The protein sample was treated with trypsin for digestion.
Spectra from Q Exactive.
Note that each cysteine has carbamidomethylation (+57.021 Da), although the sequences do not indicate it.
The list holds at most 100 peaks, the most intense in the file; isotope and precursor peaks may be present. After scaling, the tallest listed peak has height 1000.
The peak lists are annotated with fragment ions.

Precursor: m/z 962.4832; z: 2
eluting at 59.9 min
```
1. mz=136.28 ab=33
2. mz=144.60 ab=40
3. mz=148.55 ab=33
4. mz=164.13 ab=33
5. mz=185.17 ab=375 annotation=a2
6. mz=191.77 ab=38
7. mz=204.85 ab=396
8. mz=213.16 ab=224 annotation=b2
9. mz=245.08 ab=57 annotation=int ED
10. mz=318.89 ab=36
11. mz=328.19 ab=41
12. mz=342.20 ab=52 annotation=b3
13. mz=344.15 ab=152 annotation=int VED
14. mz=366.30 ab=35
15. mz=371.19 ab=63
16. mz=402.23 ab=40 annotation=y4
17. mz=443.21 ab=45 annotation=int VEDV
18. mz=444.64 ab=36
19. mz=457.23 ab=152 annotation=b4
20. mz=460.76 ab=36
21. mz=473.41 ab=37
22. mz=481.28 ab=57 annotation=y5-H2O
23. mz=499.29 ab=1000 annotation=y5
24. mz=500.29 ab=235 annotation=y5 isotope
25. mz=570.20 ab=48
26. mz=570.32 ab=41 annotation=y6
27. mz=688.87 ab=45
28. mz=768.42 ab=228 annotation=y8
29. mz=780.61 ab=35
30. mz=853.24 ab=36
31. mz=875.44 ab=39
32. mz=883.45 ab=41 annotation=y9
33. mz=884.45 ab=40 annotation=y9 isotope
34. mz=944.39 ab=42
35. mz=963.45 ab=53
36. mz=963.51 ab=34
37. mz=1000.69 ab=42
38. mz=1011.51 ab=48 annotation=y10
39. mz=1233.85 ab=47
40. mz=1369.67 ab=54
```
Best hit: LVEDVEDLQDPTAPPSAK - confident, 99%
Modifications: none
Monoisotopic mass: 1922.9473 Da
Precursor mass error: +2.4 ppm
Matched intensity: 68%
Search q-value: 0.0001
Observed mass: 1922.952 Da
Stretches of unproven order: L1-V2, V5-L8, P11-T12, P15-K18